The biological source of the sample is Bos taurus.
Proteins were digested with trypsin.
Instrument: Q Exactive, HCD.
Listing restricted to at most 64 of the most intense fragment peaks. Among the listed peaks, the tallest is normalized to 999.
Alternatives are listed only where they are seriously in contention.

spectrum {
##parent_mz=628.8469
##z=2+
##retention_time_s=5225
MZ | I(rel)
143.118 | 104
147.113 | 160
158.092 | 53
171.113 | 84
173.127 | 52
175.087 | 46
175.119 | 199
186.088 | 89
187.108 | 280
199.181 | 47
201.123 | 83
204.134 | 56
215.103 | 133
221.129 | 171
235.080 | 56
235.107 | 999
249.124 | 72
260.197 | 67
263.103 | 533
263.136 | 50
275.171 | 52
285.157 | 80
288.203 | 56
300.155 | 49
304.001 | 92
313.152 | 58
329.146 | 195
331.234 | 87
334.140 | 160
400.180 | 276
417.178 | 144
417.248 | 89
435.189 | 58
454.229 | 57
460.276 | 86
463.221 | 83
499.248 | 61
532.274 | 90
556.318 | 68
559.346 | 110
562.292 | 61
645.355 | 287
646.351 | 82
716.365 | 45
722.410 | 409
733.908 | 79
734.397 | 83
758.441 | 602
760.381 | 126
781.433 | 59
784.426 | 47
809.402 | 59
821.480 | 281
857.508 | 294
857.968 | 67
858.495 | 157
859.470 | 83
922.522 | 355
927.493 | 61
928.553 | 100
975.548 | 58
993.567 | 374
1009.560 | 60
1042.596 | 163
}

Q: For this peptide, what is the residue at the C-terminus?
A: R, that is, arginine.

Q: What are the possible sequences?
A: DVNAVLIDLER (prob. 99%)

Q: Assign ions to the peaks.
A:
  158.092 y1-NH3
  175.119 y1
  187.108 a2
  215.103 b2
  285.157 internal-VNA
  329.146 b3
  400.180 b4
  417.248 y3
  499.248 b5
  532.274 y4
  645.355 y5
  758.441 y6
  857.508 y7
  928.553 y8
  1042.596 y9
Probable second peptide in the scan: DFATVYVEAIK/2 at m/z 628.33, with y1 147.113, y2 260.197, b2 263.103, y3 331.234, b3 334.140, b4 435.189, y4 460.276, y5 559.346, y6 722.410, y7 821.480, y8 922.522, y9 993.567